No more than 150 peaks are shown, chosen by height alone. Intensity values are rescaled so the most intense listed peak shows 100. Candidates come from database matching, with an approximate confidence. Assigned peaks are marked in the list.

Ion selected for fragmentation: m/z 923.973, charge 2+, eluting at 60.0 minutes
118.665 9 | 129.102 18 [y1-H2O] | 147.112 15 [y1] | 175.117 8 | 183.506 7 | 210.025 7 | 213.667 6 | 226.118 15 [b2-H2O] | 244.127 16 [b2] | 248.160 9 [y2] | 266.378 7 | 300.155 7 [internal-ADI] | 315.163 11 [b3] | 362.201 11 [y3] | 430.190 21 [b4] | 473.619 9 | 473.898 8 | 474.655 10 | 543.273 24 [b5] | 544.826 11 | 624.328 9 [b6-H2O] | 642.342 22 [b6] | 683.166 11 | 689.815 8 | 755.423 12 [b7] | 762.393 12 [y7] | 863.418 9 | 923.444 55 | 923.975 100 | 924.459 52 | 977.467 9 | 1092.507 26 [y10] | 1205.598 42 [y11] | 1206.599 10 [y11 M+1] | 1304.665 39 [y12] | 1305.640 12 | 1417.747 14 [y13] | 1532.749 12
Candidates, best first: {"DKADIVIDNTGTLENTK": "99%"}
Formula: C77H131N21O31; Theoretical neutral mass: 1845.9320 Da; Intensity explained: 49%; Order not shown by the fragments: D1-K2, D8-T10, G11-E14

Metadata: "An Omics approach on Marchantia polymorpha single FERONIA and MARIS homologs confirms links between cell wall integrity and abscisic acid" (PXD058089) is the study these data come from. Sample source (organism): Marchantia polymorpha. Sample details: run type: fraction series; material: thallus with rhizoids; pooled conditions: Tak-1, Tak-2, Mpfer-1, Mpmri-1; extract: strong cation exchange fractionation; fraction: SCX fraction 5. Digestion was done with trypsin. Instrument used: Q Exactive Plus. Fragmentation used: HCD.